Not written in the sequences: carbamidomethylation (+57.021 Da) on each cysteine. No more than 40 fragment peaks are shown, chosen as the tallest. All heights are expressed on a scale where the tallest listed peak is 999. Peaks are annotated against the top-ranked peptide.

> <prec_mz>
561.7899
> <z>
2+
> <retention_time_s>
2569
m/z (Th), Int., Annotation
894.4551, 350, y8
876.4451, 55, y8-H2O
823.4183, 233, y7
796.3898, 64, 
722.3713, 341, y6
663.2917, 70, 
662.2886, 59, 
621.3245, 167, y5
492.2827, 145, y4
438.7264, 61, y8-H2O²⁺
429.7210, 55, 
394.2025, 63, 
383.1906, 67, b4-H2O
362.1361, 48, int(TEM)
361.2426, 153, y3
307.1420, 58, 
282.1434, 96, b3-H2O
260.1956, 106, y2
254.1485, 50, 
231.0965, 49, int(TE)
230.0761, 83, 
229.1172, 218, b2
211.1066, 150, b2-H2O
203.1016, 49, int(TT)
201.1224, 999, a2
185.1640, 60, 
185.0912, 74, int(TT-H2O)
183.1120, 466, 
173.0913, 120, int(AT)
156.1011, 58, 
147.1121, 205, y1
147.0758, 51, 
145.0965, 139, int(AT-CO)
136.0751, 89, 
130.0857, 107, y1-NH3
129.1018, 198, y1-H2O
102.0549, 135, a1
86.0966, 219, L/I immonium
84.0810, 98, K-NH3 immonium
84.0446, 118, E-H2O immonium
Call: EVATTEMTLK
Confidence: 0.99
Modifications: none | Calculated mass: 1121.5638 Da | Precursor error: +1.3 ppm | Share of listed intensity explained: 79% | Backbone bonds with an ion: 8 of 9 | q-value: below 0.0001 | Protein match: Keratin, type I cytoskeletal 13-like (LOC115576003, A0A671WE89) | Position in protein: 302-311 | Species: Sparus aurata | Precursor neutral mass: 1121.565 Da

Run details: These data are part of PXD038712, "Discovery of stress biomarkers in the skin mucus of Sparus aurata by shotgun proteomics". The specimen is from Sparus aurata. The sample: material: skin mucus; treatment: hypoxia. Protease used: trypsin. Acquisition instrument: Q Exactive.